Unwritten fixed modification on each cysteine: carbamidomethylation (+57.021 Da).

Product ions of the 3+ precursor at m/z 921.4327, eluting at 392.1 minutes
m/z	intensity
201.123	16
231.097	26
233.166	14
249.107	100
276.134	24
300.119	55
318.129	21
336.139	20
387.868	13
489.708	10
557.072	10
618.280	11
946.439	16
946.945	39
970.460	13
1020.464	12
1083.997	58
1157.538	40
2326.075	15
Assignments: 201.12 (int(LS)) | 231.10 (y2-18) | 249.11 (y2) | 276.13 (int(KM(ox))) | 318.13 (y3-18) | 336.14 (y3) | 489.71 (b9(2+)) | 946.44 (b17(2+)) | 1084.00 (b19(2+)) | 1157.54 (b20(2+))
Peptide call: SKM(ox)EATANELVEERDTAFQFLSTE
Probability: 0.90
Modifications: oxidation on M3; Calculated monoisotopic mass: 2761.2753 Da; Share of listed intensity explained: 64%; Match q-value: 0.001; From protein: Malate dehydrogenase (TRIADDRAFT_63987, B3S0L5); Protein positions: 362-385; Precursor neutral mass: 2761.276 Da; Order taken from the database: S1-E9, L10-A17, F18-Q19, T23-E24

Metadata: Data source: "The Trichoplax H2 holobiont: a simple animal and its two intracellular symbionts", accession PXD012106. The specimen is from Trichoplax sp. H2. The enzyme used for digestion was trypsin. Spectra from Q Exactive, fragmentation method HCD.